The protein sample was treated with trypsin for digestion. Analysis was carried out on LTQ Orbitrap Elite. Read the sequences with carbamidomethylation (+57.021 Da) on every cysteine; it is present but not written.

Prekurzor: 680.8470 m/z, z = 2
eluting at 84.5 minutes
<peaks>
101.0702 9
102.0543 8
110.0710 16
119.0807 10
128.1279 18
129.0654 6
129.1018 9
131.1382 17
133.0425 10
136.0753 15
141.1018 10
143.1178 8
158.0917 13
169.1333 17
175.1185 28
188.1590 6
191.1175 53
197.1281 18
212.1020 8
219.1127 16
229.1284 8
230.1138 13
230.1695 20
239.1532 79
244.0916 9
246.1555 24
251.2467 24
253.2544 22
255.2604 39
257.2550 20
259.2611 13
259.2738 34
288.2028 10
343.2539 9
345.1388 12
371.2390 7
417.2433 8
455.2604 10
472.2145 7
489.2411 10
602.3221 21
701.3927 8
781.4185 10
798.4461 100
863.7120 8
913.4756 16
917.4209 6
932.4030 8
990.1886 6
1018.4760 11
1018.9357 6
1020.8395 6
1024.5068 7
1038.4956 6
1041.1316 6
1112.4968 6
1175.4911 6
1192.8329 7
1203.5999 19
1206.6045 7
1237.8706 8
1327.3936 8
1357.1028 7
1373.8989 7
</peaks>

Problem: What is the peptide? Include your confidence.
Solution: AFTQDPVINEAR
Probability correct: 99%

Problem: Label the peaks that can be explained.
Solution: 101.0702 (immonium Q) | 102.0543 (immonium E) | 158.0917 (y1-NH3) | 175.1185 (y1) | 191.1175 (a2) | 219.1127 (b2) | 229.1284 (y2-NH3) | 246.1555 (y2) | 345.1388 (internal TQD) | 472.2145 (y4-NH3) | 489.2411 (y4) | 602.3221 (y5) | 701.3927 (y6) | 781.4185 (y7-NH3) | 798.4461 (y7) | 913.4756 (y8) | 1024.5068 (y9-NH3)

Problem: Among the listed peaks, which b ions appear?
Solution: b2.

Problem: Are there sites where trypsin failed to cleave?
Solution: None were missed.

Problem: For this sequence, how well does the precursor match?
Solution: Computed m/z 680.8464, giving +0.9 ppm error.